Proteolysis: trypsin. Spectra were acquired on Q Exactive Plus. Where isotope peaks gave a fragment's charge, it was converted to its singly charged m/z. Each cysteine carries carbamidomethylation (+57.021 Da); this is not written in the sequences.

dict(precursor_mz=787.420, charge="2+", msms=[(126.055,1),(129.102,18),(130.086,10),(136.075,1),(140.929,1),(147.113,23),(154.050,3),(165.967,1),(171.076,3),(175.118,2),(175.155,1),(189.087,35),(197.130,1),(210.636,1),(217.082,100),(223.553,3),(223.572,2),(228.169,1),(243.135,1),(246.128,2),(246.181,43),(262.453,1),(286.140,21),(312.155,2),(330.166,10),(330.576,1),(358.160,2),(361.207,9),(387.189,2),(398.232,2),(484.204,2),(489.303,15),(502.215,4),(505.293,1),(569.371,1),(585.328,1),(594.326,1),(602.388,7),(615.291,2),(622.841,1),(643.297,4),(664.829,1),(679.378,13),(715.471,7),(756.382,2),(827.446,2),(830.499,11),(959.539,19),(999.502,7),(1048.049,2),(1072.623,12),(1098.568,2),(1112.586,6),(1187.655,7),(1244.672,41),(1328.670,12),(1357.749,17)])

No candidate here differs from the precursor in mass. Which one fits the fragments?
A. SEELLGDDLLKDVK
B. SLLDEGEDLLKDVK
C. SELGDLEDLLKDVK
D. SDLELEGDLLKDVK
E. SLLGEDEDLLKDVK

SELGDLEDLLKDVK (C).

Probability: 0.99
Peak annotations:
mz,ion
129.102,y(1)-H2O
130.086,y(1)-NH3
147.113,y(1)
189.087,a(2)
217.082,b(2)
228.169,y(2)-H2O
243.135,EL internal
246.181,y(2)
286.140,LGD internal
312.155,b(3)-H2O
330.166,b(3)
358.160,DLE internal
361.207,y(3)
387.189,b(4)
484.204,b(5)-H2O
489.303,y(4)
502.215,b(5)
585.328,y(10)-H2O(2+)
594.326,y(10)(2+)
602.388,y(5)
615.291,b(6)
622.841,y(11)(2+)
664.829,b(12)(2+)
679.378,y(12)(2+)
715.471,y(6)
830.499,y(7)
959.539,y(8)
1072.623,y(9)
1187.655,y(10)
1244.672,y(11)
1328.670,b(12)
1357.749,y(12)